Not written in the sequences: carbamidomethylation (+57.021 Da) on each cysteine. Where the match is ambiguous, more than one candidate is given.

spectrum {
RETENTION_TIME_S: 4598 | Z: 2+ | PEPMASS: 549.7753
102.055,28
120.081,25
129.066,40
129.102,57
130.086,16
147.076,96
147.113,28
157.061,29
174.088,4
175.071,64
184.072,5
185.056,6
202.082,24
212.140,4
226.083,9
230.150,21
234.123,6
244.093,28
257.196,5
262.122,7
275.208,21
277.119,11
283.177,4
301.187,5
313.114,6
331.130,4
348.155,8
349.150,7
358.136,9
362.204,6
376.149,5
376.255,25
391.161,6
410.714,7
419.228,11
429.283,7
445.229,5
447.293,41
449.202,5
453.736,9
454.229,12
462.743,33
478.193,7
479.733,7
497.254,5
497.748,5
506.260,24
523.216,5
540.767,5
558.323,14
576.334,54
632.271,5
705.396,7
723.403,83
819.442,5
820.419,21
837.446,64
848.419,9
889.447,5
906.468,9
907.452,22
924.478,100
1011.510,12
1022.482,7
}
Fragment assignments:
147.113 → y(1)
275.208 → y(2)
376.255 → y(3)
447.293 → y(4)
576.334 → y(5)
723.403 → y(6)
362.204 → y(6)^2+
837.446 → y(7)
419.228 → y(7)^2+
924.478 → y(8)
462.743 → y(8)^2+
1011.510 → y(9)
506.260 → y(9)^2+
175.071 → b(2)
376.149 → b(4)
523.216 → b(5)
129.102 → y(1)-H2O
130.086 → y(1)-NH3
257.196 → y(2)-H2O
429.283 → y(4)-H2O
558.323 → y(5)-H2O
705.396 → y(6)-H2O
819.442 → y(7)-H2O
820.419 → y(7)-NH3
410.714 → y(7)-NH3^2+
906.468 → y(8)-H2O
907.452 → y(8)-NH3
453.736 → y(8)-H2O^2+
454.229 → y(8)-NH3^2+
497.254 → y(9)-H2O^2+
497.748 → y(9)-NH3^2+
157.061 → b(2)-H2O
244.093 → b(3)-H2O
358.136 → b(4)-H2O
147.076 → a(2)
540.767 → precursor-H2O^2+
174.088 → internal-SN-CO
184.072 → internal-SN-H2O
202.082 → internal-SN
212.140 → internal-TK-H2O
230.150 → internal-TK
277.119 → internal-FE
283.177 → internal-ATK-H2O
301.187 → internal-ATK
348.155 → internal-FEA
349.150 → internal-SNF
391.161 → internal-NFE
449.202 → internal-FEAT
478.193 → internal-SNFE
102.055 → Imm-E
120.081 → Imm-F
Leading candidate: SSSNFEATKK, 0.99
Mods: none | Bonds covered: 9 of 9 | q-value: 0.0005 | Taxon: Saccharomyces cerevisiae | Measured neutral mass: 1097.536 Da | Stretches of unproven order: none

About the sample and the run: The sample was prepared from Saccharomyces cerevisiae. The study asks how assembly of respiratory complex IV and ATP synthase (complex V) is coordinated in yeast mitochondria, identifying the protein Mra1 as a brake on complex IV assembly. Mitochondria from wild-type and knockout yeast were analysed by complexome profiling (blue-native gel slices) and by differential label-free proteomics of triplicate mitochondrial preparations. Sample details: material: mitochondria. Digestion of the proteins employed trypsin. Tandem mass spectra were obtained on Orbitrap Exploris 480.